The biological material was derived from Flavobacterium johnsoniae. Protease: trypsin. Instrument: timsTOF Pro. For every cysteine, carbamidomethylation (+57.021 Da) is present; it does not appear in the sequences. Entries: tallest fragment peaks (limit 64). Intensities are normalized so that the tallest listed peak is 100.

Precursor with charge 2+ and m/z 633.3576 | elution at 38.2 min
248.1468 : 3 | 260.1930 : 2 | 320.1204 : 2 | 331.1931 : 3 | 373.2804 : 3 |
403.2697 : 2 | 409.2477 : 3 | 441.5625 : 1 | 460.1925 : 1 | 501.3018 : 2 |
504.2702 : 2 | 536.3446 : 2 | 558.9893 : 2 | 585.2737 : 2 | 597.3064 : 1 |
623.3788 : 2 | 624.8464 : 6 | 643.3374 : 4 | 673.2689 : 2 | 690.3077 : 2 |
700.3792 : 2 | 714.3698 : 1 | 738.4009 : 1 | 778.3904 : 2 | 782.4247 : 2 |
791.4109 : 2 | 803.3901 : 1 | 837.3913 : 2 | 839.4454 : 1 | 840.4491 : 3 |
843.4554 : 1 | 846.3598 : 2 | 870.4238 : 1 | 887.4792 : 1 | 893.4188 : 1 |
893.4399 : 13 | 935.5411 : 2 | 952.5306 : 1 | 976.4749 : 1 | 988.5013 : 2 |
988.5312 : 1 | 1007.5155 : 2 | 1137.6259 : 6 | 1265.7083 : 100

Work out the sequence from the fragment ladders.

In neutral form, the 2+ precursor at m/z 633.3576 has a mass of 1264.701 Da.

y ions in order from the C-terminus, measured from water plus a proton (19.018):
y2 260.1930: +241.1752 = a gap, perhaps K + L/I
y3 373.2804: +113.0874 = L/I
y4 536.3446: +163.0642 = Y
y5 623.3788: +87.0342 = S
y6 738.4009: +115.0221 = D
y7 839.4454: +101.0445 = T
y8 952.5306: +113.0852 = L/I
y10 1137.6259: +185.0953 = a gap, perhaps A + N, or G + Q
Spacing between the final y ion and MH+: 128.08 = K

Reading from the N-terminal end, the b series starts at a proton (1.007):
b? 643.3374: +642.3301 = a gap of unknown composition
b? 893.4399: +250.1025 = a gap, perhaps S + Y
Last b ion to whole peptide (MH+, less water): 354.26 = a gap of unknown composition

Partial sequence: K(185.0953 Da)LTDSYL(241.1752 Da). Read L as L or I.

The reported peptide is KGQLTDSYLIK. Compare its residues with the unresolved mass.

Gap 185.0953 -> GQ (185.080)
Gap 241.1752 -> IK (241.179)
The whole peptide comes to 1264.703 Da, against 1264.701 measured.

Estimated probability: 0.99
Annotation: 260.1930 is y2, 373.2804 is y3, 536.3446 is y4, 623.3788 is y5, 738.4009 is y6, 839.4454 is y7, 952.5306 is y8, 1137.6259 is y10, 643.3374 is b6, 893.4399 is b8, 409.2477 is b4-H2O, 988.5013 is b9-H2O, 624.8464 is precursor-NH3^2+, 1265.7083 is precursor